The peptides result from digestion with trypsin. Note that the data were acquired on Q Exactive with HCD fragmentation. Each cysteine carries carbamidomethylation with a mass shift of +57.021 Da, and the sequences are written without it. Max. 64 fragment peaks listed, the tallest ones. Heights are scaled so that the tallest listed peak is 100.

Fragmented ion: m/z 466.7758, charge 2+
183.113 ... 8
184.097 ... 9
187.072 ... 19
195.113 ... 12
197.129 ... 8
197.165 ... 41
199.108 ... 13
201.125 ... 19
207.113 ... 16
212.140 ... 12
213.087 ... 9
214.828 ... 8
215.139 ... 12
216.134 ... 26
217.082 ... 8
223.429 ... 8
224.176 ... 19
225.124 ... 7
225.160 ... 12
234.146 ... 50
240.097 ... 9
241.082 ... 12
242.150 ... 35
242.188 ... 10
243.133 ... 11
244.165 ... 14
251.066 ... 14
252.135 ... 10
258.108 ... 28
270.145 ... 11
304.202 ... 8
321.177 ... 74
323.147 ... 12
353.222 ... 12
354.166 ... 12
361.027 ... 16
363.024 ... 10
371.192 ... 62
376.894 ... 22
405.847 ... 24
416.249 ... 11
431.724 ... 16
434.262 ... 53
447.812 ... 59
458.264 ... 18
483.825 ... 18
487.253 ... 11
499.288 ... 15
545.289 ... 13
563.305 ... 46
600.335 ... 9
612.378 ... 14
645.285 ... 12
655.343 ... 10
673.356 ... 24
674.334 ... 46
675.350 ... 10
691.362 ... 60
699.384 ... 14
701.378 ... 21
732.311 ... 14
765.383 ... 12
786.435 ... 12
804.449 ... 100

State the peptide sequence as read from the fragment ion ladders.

Neutral precursor mass: 931.537 Da, from m/z 466.7758 at charge 2+.

The y series is read from the C-terminus and starts from water plus a proton (19.018):
y2 234.146: +215.128 = a gap that fits K + S (order open)
y3 321.177: +87.031 = S
y4 434.262: +113.085 = L/I
y5 563.305: +129.043 = E
y6 691.362: +128.057 = Q
y7 804.449: +113.087 = L/I
The whole peptide (MH+) lies 128.10 above the last y ion, matching K

For the b series, read from the N-terminus and start from a proton (1.007):
b2 242.188: +241.181 = a gap that fits K + L/I (order open)
b4 499.288: +257.100 = a gap that fits A + W, or C(+57.02) + P, or E + Q (order open)
b5 612.378: +113.090 = L/I
b7 786.435: +174.057 = a mass that would fit S + S
Gap between the last b ion and the whole peptide (MH+, less water): 128.10 = K

Joining the ladders at b 786.435 and y 234.146: 87.03 = S

The peptide that matches is KLQELSSK, with a calculated mass of 931.534 Da. These steps cannot tell L from I.

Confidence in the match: 0.99
Assigned peaks:
| m/z | ion |
|---|---|
| 234.15 | y2 |
| 321.18 | y3 |
| 434.26 | y4 |
| 563.31 | y5 |
| 691.36 | y6 |
| 804.45 | y7 |
| 242.19 | b2 |
| 499.29 | b4 |
| 612.38 | b5 |
| 786.44 | b7 |
| 216.13 | y2-H2O |
| 416.25 | y4-H2O |
| 545.29 | y5-H2O |
| 673.36 | y6-H2O |
| 674.33 | y6-NH3 |
| 224.18 | b2-H2O |
| 225.16 | b2-NH3 |
| 353.22 | b3-NH3 |
| 458.26 | precursor-NH3²⁺ |
| 183.11 | internal-LS-H2O |
| 201.13 | internal-LS |
| 215.14 | internal-EL-CO |
| 225.12 | internal-EL-H2O |
| 240.10 | internal-QE-H2O |
| 242.15 | internal-LQ |
| 243.13 | internal-EL |
| 258.11 | internal-QE |
| 371.19 | internal-LQE |